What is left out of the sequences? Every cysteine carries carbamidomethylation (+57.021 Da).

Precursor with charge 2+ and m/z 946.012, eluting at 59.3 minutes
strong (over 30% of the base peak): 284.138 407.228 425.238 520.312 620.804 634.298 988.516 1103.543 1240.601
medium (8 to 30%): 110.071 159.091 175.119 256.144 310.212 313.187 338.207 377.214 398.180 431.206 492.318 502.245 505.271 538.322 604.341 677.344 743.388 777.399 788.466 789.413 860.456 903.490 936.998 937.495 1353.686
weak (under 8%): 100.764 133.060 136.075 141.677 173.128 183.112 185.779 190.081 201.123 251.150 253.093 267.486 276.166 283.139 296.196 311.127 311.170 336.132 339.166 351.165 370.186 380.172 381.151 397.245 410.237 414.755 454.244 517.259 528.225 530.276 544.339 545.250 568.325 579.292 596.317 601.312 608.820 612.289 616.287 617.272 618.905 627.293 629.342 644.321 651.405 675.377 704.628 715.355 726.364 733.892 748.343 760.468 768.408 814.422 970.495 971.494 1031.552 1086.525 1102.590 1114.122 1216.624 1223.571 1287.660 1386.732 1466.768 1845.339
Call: [Gln->pyro-Glu]-QLISLIHDQANAVQTTR
Certainty: 90%
Formula: C81H135N25O27; Calculated mass: 1889.9959 Da; Matched intensity: 69%; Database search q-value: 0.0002; Protein match: ESX-1 secretion-associated protein EspA (espA, P9WJE1); Position in protein: 83-99; Measured neutral mass: 1890.009 Da
Fragment annotation: imm. H 110.071; int. IS-CO 173.128; y1 175.119; int. IS-H2O 183.112; int. IS 201.123; int. IH 251.150; int. HD 253.093; y2 276.166; a3 310.212; b3 338.207; y3 377.214; int. HDQ 381.151; a4 397.245; b4-H2O 407.228; b4 425.238; y4 505.271; b5-H2O 520.312; b5 538.322; y5 604.341; b11 2+ 608.820; y11-NH3 2+ 612.289; y11 2+ 620.804; b6 651.405; y6 675.377; y12 2+ 677.344; y13 2+ 733.892; a7 760.468; y14 2+ 777.399; b7 788.466; y7 789.413; y8 860.456; b8 903.490; precursor-H2O 2+ 936.998; precursor-NH3 2+ 937.495; y9-H2O 970.495; y9-NH3 971.494; y9 988.516; b9 1031.552; y10-NH3 1086.525; b10 1102.590; y10 1103.543; b11 1216.624; y11-NH3 1223.571; y11 1240.601; b12 1287.660; y12 1353.686; b13 1386.732; y13 1466.768

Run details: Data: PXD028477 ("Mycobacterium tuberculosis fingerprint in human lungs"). The study's record names Homo sapiens and Mycobacterium tuberculosis H37Rv. Sample conditions: material: exhaled breath condensate; extract: total protein, trypsin digest. Enzyme used for proteolysis: trypsin. These spectra were measured on Q Exactive HF-X.